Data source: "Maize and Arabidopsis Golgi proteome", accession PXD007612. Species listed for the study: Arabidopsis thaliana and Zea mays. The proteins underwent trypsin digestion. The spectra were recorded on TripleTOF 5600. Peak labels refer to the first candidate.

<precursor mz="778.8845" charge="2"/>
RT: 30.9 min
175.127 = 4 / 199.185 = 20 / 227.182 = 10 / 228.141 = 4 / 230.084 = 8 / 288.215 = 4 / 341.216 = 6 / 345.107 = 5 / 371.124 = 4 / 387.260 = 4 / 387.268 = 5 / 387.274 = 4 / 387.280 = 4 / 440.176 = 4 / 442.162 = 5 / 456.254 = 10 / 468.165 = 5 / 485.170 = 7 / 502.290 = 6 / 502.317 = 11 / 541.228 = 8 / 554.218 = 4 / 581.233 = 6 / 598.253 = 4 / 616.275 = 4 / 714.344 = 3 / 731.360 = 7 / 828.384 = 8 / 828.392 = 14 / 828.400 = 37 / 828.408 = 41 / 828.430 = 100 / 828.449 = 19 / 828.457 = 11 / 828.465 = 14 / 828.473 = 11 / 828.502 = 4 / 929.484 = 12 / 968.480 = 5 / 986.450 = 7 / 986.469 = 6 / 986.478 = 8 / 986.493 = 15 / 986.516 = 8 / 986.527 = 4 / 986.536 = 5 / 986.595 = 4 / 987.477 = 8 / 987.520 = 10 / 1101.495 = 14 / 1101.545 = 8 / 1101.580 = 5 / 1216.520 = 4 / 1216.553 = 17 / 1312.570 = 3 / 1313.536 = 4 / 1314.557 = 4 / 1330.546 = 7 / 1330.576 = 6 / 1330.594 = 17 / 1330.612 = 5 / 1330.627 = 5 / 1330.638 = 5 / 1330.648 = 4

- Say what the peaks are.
  288.215 -> y_2, 387.274 -> y_3, 502.290 -> y_4, 731.360 -> y_6, 828.430 -> y_7, 929.484 -> y_8, 986.493 -> y_9, 1101.495 -> y_10, 1216.553 -> y_11, 1330.594 -> y_12, 227.182 -> b_2, 341.216 -> b_3, 456.254 -> b_4, 714.344 -> y_6-NH3, 968.480 -> y_9-H2O, 1312.570 -> y_12-H2O, 1313.536 -> y_12-NH3, 199.185 -> a_2, 345.107 -> internal-NDD, 442.162 -> internal-PNDD, 541.228 -> internal-PNDDV, 1314.557 -> y_12-NH3 iso1

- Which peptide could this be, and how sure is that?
  LLNDDGTPNDDVIR (confidence 99%)

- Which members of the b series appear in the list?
  b2, b3 and b4.